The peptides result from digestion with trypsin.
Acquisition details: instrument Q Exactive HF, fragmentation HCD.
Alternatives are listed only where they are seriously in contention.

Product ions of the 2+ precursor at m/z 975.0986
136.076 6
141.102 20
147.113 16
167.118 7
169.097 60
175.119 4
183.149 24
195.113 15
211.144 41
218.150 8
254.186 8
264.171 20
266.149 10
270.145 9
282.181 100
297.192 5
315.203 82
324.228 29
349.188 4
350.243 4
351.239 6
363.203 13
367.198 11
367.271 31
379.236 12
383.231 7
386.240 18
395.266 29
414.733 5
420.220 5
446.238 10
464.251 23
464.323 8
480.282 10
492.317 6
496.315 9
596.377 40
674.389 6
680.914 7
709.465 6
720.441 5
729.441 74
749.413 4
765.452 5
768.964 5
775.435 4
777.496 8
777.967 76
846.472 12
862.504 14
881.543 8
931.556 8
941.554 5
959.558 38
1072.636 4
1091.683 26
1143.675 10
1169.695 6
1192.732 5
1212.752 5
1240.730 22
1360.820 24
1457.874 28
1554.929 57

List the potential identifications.
APLLPPPATPITALPLAPAK 99%

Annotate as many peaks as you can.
{"b3": 282.181, "y3": 315.203, "y16 2+": 777.967, "y15 2+": 729.441, "b2": 169.097, "y16": 1554.929, "internal-PL": 211.144, "y6": 596.377, "a4": 367.271, "internal-PLL": 324.228, "b4": 395.266, "y15": 1457.874, "y11": 1091.683, "internal-PL-CO": 183.149, "y14": 1360.820, "internal-PPPAT": 464.251, "b13": 1240.730, "a2": 141.102, "b3-H2O": 264.171, "y4": 386.240, "y1": 147.113, "internal-PP": 195.113, "internal-PPPA": 363.203, "internal-PLAP": 379.236, "internal-PPAT": 367.198, "internal-PATPI": 480.282, "internal-PPA": 266.149, "internal-PITAL": 496.315, "internal-PAT": 270.145, "y9": 881.543, "y2": 218.150, "a3": 254.186, "a5": 464.323, "y14 2+": 680.914, "internal-ATPI": 383.231, "internal-PP-CO": 167.118, "b5": 492.317, "b12": 1169.695, "y7": 709.465, "y15-H2O 2+": 720.441, "y12": 1192.732, "y3-H2O": 297.192, "y16-H2O 2+": 768.964}

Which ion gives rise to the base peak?
m/z 282.181 = b3; the first 3 residues (APL), charge 1+.

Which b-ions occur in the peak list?
b2, b3, b4, b5, b12 and b13.